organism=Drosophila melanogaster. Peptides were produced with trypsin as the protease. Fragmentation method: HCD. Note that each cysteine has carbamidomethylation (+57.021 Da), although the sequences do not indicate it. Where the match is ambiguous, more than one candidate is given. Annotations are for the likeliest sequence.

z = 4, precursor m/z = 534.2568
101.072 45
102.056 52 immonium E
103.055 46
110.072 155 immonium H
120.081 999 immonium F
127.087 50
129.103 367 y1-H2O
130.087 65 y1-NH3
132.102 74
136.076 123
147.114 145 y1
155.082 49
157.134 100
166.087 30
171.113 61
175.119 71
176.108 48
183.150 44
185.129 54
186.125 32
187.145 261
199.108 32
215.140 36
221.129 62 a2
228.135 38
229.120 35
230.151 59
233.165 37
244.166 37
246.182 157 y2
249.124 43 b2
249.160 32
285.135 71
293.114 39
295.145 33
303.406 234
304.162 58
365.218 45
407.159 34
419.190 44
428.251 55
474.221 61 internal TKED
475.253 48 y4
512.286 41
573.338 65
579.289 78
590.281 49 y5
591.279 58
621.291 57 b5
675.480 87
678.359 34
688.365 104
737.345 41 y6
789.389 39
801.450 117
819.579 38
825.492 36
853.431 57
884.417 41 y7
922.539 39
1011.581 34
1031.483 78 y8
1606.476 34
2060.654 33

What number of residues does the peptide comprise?
17 residues long.

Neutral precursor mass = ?
M = (m/z − 1.00728) × 4 = 2132.998 Da.

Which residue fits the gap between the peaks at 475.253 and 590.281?
The match is aspartate (D): gap 115.028, residue mass 115.027.

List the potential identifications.
#1 FTKEDPTFHFFFDNDVK, 99%

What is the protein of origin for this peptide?
Elongation factor G, mitochondrial (mEFG1, Q9VM33), residues 467 to 483.